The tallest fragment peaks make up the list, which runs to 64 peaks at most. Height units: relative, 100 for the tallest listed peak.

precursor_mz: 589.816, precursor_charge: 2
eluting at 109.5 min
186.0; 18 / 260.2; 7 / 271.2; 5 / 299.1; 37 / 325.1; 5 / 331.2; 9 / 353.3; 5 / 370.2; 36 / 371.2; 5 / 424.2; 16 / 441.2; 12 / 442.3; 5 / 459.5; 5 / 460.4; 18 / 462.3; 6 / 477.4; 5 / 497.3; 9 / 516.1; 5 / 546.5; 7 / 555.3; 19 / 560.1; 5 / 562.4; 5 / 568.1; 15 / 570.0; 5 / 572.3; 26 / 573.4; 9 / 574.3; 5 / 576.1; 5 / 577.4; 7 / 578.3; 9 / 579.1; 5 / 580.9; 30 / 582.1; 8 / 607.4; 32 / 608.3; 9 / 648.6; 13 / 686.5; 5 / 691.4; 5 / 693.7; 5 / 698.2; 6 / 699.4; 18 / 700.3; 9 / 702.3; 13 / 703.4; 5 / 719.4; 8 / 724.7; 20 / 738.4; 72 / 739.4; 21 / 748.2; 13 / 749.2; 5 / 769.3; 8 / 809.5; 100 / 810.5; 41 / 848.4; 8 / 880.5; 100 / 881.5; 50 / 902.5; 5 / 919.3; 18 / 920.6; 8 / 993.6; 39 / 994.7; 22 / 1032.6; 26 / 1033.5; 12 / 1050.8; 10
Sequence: (cam)-AGLAAMFEAIK, probable, 85%; alternatively something unlisted, outside chance, 15%
Modified residues: carbamidomethylation on the N-terminus | Calculated mass: 1177.6165 Da | Matched intensity: 71% | Species: Bacillus subtilis | Neutral mass: 1177.617 Da | Residues the ladder does not order: A1-G2
Ion assignments:
186.0  b2
260.2  y2
271.2  a3
299.1  b3
331.2  y3
353.3  b4-NH3
370.2  b4
371.2  b4 13C
441.2  b5
460.4  y4
497.3  y9++
572.3  b6
573.4  b6 13C
580.9  precursor-H2O++
607.4  y5
608.3  y5 13C
691.4  a7
719.4  b7
738.4  y6
739.4  y6 13C
809.5  y7
810.5  y7 13C
848.4  b8
880.5  y8
881.5  y8 13C
993.6  y9
994.7  y9 13C
1032.6  b10

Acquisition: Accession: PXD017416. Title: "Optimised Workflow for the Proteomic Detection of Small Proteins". This one is from Bacillus subtilis subsp. subtilis str. 168. Sample conditions: strain: 168 trp+; material: cells; extract: Lys-C digest; method: LTQ Orbitrap Elite, CID. Dissociation method: CID. Low-resolution MS/MS; allow 0.5 m/z on fragment masses.